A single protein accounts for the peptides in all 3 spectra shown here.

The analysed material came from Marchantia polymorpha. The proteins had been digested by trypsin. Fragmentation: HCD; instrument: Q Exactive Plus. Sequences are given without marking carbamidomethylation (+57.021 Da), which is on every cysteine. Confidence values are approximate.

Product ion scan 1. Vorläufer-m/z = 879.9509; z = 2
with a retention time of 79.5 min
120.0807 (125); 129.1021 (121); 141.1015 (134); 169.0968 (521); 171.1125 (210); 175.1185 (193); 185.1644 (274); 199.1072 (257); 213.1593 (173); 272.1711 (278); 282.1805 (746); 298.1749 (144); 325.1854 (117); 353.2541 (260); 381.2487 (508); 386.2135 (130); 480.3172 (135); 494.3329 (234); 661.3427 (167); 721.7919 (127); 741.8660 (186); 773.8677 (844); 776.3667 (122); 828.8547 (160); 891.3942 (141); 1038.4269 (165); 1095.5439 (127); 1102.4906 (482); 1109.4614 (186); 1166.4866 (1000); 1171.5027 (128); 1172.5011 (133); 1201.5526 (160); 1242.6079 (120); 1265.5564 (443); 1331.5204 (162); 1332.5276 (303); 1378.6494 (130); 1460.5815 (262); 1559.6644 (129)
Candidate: VLPALVGAM(ox)DDFQNPR [90%]
Fragment ions:
  120.0807 F immonium
  141.1015 PA-CO internal
  169.0968 PA internal
  175.1185 y1
  185.1644 a2
  213.1593 b2
  272.1711 y2
  282.1805 LPA internal
  353.2541 a4
  381.2487 b4
  386.2135 y3
  494.3329 b5
  661.3427 y5
  741.8660 y14-CH4SO^2
  773.8677 y14^2
  776.3667 y6
  891.3942 y7
  1038.4269 y8
  1102.4906 y10-CH4SO
  1109.4614 y9
  1166.4866 y10
  1201.5526 y11-CH4SO
  1265.5564 y11
  1378.6494 y12

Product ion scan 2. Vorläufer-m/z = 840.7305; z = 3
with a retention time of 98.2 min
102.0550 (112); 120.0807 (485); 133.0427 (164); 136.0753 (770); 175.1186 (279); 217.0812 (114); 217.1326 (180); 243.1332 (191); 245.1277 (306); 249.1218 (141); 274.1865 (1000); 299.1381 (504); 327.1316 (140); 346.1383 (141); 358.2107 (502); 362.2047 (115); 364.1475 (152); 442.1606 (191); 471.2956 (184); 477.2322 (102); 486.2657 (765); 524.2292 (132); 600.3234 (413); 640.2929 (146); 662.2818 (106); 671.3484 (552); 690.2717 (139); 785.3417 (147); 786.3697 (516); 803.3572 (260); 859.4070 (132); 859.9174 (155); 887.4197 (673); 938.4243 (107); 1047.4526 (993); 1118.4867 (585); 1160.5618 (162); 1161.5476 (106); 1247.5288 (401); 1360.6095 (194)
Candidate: YYDTFLPFLLEACTDANPDVR [99%]
Fragment ions:
  102.0550 E immonium
  120.0807 F immonium
  133.0427 C(cam) immonium
  136.0753 Y immonium
  175.1186 y1
  217.0812 DT internal
  217.1326 PF-CO internal
  243.1332 LE internal
  245.1277 PF internal
  249.1218 TF internal
  274.1865 y2
  299.1381 a2
  327.1316 b2
  346.1383 DTF-H2O internal
  358.2107 FLP internal
  362.2047 TFL internal
  364.1475 DTF internal
  442.1606 b3
  471.2956 LPFL internal
  477.2322 DTFL internal
  486.2657 y4
  524.2292 y9^2
  662.2818 a5
  671.3484 y6
  690.2717 b5
  785.3417 b6-H2O
  786.3697 y7
  803.3572 b6
  859.4070 y15^2
  887.4197 y8
  1047.4526 y9
  1118.4867 y10
  1160.5618 b9
  1247.5288 y11
  1360.6095 y12

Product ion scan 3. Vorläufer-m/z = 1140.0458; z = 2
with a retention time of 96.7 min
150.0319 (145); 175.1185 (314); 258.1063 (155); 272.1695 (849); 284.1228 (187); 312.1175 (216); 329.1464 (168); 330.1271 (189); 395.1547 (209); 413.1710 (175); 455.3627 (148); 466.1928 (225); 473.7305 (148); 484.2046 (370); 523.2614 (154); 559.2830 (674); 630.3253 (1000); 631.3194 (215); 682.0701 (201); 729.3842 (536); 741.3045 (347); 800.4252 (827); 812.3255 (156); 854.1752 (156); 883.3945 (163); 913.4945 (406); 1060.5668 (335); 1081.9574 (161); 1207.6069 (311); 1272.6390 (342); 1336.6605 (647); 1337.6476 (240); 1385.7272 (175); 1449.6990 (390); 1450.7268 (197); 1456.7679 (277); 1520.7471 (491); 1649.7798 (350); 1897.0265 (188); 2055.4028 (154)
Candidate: EEATAQEALEM(ox)FIAVAGTEPR [99%]
Fragment ions:
  175.1185 y1
  258.1063 QE internal
  272.1695 y2
  312.1175 b3-H2O
  329.1464 AQE internal
  330.1271 b3
  413.1710 b4-H2O
  484.2046 b5-H2O
  559.2830 y5
  630.3253 y6
  729.3842 y7
  741.3045 b7-H2O
  800.4252 y8
  913.4945 y9
  1060.5668 y10
  1207.6069 y11
  1336.6605 y12
  1456.7679 y14-CH4SO
  1649.7798 b15

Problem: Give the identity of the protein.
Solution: TOG domain-containing protein (AXG93_1440s1130, A0A176W1X6).

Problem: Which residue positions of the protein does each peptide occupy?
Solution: EEATAQEALEMFIAVAGTEPR (245-265), VLPALVGAMDDFQNPR (462-477), YYDTFLPFLLEACTDANPDVR (921-941).

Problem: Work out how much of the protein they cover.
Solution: 5% (58 of 1120 residues).